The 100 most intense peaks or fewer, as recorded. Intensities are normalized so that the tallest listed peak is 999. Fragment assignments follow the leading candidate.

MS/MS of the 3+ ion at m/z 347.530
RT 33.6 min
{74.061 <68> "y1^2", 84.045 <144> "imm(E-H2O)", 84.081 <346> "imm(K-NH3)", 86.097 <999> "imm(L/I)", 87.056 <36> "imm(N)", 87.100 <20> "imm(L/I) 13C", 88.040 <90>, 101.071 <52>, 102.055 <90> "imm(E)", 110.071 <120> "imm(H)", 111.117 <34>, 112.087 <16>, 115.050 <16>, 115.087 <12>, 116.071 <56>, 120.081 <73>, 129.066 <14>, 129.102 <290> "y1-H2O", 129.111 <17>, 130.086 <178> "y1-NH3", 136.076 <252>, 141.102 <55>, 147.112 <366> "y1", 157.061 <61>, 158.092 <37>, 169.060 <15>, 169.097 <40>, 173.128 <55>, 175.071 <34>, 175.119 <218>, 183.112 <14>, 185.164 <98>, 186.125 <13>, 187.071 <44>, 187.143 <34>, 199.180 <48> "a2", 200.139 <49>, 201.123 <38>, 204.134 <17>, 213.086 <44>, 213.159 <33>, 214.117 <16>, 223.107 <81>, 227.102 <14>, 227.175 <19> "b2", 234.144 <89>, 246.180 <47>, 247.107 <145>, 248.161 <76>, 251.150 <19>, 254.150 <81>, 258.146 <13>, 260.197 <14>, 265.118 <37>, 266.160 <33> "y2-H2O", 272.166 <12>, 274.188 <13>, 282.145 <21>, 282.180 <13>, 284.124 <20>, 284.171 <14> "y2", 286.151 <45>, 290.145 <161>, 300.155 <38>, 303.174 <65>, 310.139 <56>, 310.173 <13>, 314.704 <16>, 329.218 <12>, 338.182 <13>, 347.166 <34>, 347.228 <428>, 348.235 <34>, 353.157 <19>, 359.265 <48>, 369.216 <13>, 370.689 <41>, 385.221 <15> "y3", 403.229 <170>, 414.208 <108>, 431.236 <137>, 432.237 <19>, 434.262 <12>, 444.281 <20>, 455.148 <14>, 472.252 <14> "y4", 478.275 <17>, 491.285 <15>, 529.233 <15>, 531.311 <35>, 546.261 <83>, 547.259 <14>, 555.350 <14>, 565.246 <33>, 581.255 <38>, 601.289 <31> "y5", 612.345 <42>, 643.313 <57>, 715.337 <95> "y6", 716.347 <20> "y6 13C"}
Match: ILVNESTHK (confidence 0.99)
Modifications: none
Monoisotopic mass: 1039.5662 Da
Bond coverage: 7 of 8
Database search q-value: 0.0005
From protein: Nuclear migration protein NUM1 (NUM1, Q00402)
Location: 1999-2007
Observed mass: 1039.568 Da

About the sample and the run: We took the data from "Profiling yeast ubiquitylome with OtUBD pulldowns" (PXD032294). The biological material was derived from Saccharomyces cerevisiae. The sample: material: whole cell lysate, affinity pulldown eluate; medium: YPD; time: mid-exponential phase. Enzymatic digestion was performed using trypsin. The mass spectrometer used for acquisition was Q Exactive.